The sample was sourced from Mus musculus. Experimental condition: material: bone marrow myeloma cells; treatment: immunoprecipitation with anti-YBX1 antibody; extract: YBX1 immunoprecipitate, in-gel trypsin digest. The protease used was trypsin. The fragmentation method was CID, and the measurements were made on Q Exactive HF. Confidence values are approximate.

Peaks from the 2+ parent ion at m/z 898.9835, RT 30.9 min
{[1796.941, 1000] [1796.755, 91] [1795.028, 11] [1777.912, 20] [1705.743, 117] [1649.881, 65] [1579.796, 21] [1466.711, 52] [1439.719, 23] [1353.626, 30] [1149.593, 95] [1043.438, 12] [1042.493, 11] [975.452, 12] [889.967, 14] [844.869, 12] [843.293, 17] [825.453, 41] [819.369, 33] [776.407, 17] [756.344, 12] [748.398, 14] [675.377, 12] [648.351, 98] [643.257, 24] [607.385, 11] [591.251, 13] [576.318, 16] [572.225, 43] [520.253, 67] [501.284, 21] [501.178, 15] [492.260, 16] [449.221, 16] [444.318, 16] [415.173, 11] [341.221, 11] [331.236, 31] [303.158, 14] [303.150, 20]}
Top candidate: FPGFAKPGMEQYLLAK 0.99
Modified residues: none; Theoretical neutral mass: 1795.9331 Da; Share of listed intensity explained: 74%; Cleavages seen: 9 of 15; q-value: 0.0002; Protein's organism: Mus musculus; Stretches of unproven order: P2-G3, P7-Q11, A15-K16
What each peak is: y3 = 331.236 | y4 = 444.318 | b4 = 449.221 | a5 = 492.260 | int(PGFAK) = 501.284 | b5 = 520.253 | y5 = 607.385 | b6 = 648.351 | y13^2 = 748.398 | y15^2 = 825.453 | precursor-18^2 = 889.967 | y10 = 1149.593 | b12 = 1353.626 | b13 = 1466.711 | b14 = 1579.796 | y15 = 1649.881 | precursor = 1796.941